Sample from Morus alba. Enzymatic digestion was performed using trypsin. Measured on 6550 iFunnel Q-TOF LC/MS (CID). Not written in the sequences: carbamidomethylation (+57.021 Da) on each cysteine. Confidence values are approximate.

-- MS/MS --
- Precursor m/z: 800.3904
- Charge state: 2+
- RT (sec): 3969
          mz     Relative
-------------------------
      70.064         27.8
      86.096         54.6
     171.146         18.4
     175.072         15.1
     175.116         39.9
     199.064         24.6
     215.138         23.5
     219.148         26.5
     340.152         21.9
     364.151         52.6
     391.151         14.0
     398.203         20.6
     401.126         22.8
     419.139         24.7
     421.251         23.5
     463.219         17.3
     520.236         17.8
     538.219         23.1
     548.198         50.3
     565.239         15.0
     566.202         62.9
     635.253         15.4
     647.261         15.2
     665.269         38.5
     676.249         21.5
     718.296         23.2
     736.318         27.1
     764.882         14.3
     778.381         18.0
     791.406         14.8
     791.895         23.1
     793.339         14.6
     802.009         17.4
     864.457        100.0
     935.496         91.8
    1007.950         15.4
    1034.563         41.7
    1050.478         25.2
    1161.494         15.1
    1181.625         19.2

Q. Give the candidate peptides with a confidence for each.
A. SDSEFVAGDSLAFVR
Probability correct: 0.99
Could also be: n/a

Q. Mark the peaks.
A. 86.096 is L/I immonium, 175.072 is a2+, 175.116 is y1+, 364.151 is int(SEF), 401.126 is b4-H2O+, 419.139 is b4+, 421.251 is y3+, 463.219 is int(SEFV), 548.198 is b5-H2O+, 566.202 is b5+, 647.261 is b6-H2O+, 665.269 is b6+, 718.296 is b7-H2O+, 736.318 is b7+, 793.339 is b8+, 864.457 is y8+, 935.496 is y9+, 1034.563 is y10+, 1161.494 is b12-H2O+, 1181.625 is y11+

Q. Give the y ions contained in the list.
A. y1, y3, y8, y9, y10 and y11.

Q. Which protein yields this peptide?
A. Acid phosphatase 1 (L484_006982, W9S6E0, Morus notabilis), residues 84 to 98.

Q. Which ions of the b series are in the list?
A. b4, b5, b6, b7 and b8.